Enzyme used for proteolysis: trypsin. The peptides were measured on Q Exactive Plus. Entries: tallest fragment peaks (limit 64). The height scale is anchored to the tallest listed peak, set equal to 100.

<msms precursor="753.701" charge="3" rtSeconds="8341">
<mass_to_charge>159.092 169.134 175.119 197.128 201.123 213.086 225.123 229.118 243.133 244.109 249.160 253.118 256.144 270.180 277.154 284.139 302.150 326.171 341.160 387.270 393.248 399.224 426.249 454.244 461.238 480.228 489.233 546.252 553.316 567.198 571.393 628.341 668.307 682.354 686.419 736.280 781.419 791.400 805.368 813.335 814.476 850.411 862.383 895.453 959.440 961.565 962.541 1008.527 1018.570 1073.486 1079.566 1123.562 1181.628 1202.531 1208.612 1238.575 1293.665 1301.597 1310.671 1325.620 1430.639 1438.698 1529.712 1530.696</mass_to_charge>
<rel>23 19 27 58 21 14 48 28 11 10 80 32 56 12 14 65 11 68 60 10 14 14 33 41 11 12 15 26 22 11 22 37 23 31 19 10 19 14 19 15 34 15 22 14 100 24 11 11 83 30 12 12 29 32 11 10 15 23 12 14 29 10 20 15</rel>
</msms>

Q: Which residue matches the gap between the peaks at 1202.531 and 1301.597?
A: The residue matching the gap of 99.066 is valine (V), residue mass 99.068.

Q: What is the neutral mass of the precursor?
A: M = (m/z − 1.00728) × 3 = 2258.081 Da.

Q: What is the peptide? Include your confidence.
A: LYPWGIVEVENPGHC(+57.02)DFVK (99%)

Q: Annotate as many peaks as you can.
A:
* 393.248 = y3
* 197.128 = y3++
* 668.307 = y5
* 805.368 = y6
* 862.383 = y7
* 959.440 = y8
* 480.228 = y8++
* 1073.486 = y9
* 1202.531 = y10
* 1301.597 = y11
* 1430.639 = y12
* 1529.712 = y13
* 850.411 = y15++
* 277.154 = b2
* 249.160 = a2
* 270.180 = int. GIV
* 341.160 = int. PWG
* 399.224 = int. GIVE
* 454.244 = int. PWGI
* 553.316 = int. PWGIV
* 567.198 = int. PGHC(+57.02)D
* 682.354 = int. PWGIVE
* 159.092 = immonium W

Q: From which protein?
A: Septin-4 (Septin4, P28661), residues 364 to 382.

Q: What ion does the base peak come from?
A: m/z 959.440 = y8; the last 8 residues (PGHCDFVK), charge 1+.